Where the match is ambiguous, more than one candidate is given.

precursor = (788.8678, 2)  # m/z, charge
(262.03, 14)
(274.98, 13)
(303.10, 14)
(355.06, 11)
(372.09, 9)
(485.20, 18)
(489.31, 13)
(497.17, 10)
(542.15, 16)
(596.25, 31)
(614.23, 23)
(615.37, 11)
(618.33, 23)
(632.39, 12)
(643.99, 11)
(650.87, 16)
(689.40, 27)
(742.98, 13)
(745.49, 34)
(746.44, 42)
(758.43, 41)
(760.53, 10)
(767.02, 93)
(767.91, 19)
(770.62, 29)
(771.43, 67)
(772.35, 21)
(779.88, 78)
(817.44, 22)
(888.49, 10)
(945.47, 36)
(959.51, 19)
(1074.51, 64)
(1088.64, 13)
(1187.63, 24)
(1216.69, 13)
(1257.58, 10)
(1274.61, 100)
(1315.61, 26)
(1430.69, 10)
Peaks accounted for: y2+ at 262.03, y4+ at 489.31, y5+ at 618.33, y6+ at 689.40, y7+ at 817.44, y8+ at 945.47, y9+ at 1074.51, y10+ at 1187.63, y11+ at 1274.61, b2+ at 303.10, b5+ at 632.39, b7+ at 888.49, b8+ at 959.51, b11+ at 1315.61, b12+ at 1430.69, y11-NH3+ at 1257.58, b3-H2O+ at 372.09, b4-H2O+ at 485.20, b5-H2O+ at 614.23, a2+ at 274.98, p-H2O++ at 779.88, b5-H2O+ isotope at 615.37
First choice: [Carbamidomethyl]-NMSIEQQAEQVDK, probability 70%; or other, probability 30%

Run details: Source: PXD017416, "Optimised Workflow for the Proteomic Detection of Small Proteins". Sample organism: Bacillus subtilis subsp. subtilis str. 168. Sample details: strain: 168 trp+; material: cells; extract: Lys-C digest; method: LTQ Orbitrap Elite, CID. Peptides were fragmented with CID. The fragment scans are low resolution (about ±0.5 m/z).